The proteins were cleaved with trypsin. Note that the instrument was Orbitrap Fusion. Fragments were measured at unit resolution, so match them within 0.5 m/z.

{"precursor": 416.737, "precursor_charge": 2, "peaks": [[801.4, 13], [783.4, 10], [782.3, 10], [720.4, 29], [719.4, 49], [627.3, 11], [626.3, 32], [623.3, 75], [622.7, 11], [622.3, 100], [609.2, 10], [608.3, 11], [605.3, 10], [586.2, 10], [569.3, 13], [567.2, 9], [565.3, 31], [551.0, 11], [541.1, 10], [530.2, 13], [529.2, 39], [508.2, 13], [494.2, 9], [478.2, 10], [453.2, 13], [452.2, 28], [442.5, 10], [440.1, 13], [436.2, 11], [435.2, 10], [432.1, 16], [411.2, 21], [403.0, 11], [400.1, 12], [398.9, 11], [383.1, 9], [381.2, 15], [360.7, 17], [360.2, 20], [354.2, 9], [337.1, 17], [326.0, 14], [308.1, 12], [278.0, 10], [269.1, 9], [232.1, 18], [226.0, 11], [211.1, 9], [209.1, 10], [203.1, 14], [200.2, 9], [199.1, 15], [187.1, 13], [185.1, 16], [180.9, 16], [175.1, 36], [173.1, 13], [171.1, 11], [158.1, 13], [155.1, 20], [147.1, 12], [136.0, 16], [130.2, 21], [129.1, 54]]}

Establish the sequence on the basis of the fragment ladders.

The precursor at m/z 416.737 with charge 2+ has a neutral mass of 831.459 Da.

The y ladder begins at 19.018 (water plus a proton) and is read from the C-terminus:
y1 175.1: +156.1 = R
y3 452.2: +277.1 = possibly N + Y
y4 565.3: +113.1 = L/I
y5 622.3: +57.0 = G
y6 719.4: +97.1 = P
Taking the last y ion from MH+ leaves 113.1 = L/I

Here is the b series, read from the N-terminus and starting from a proton (1.007):
b2 211.1: +210.1 = possibly L/I + P
b4 381.2: +170.1 = possibly A + V, or G + L/I
From the end of the b ladder to the whole peptide (MH+, less water): 433.3 = a stretch that the mass alone does not identify

Together the steps give LPGL<gap 277.1>R, with each open stretch written as its mass. I and L are not distinguished.

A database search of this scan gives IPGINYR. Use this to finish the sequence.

277.1 Da is NY, whose residues add up to 277.106.
Total: 831.460 Da calculated, 831.459 Da from the precursor.

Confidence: firm
Fragment assignments:
y5	622.3
y6	719.4
y1	175.1
y4	565.3
y6 iso1	720.4
y3	452.2
y6++	360.2
immonium Y	136.0
b4	381.2
y1-NH3	158.1
y3-NH3	435.2
b5-NH3	478.2
b2	211.1